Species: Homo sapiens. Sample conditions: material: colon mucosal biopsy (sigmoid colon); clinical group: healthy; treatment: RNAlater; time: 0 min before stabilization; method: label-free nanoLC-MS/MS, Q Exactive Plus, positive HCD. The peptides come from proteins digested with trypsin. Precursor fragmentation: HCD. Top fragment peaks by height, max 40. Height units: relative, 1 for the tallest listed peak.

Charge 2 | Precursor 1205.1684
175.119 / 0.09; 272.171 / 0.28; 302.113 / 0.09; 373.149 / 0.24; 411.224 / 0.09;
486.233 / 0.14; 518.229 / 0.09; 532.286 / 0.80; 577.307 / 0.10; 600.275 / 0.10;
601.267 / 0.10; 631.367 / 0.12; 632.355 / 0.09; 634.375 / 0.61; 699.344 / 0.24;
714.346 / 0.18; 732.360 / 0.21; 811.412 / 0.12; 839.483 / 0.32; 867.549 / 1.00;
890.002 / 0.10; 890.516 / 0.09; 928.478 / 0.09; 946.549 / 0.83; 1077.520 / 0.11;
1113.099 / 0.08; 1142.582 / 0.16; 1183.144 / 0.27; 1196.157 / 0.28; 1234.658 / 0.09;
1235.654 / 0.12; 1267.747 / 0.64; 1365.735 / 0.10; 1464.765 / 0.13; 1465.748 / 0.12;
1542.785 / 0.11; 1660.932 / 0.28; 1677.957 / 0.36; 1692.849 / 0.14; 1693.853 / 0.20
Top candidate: LAMSDLTPVVDAITDALLAARPR (90%)
Modifications: none
Theoretical neutral mass: 2408.3097 Da
Error: +5.2 ppm
Source protein: 11-beta-hydroxysteroid dehydrogenase type 2 (HSD11B2, P80365)
Location: 313-335
Protein's organism: Homo sapiens
Measured neutral mass: 2408.322 Da
Order taken from the database: L1-A2, M3-D5, P8-V9, V10-D11, A12-D15, A16-R21
Assignments:
| m/z | ion |
|---|---|
| 175.119 | y1 |
| 272.171 | y2 |
| 867.549 | y8 |
| 1267.747 | y12 |
| 634.375 | y12(2+) |
| 1677.957 | y16 |
| 839.483 | y16(2+) |
| 890.002 | y17(2+) |
| 946.549 | y18(2+) |
| 1113.099 | y21(2+) |
| 518.229 | b5 |
| 732.360 | b7 |
| 928.478 | b9 |
| 1142.582 | b11 |
| 1365.735 | y13-17 |
| 1660.932 | y16-17 |
| 714.346 | b7-18 |
| 1196.157 | precursor-18(2+) |
| 411.224 | PVVD internal |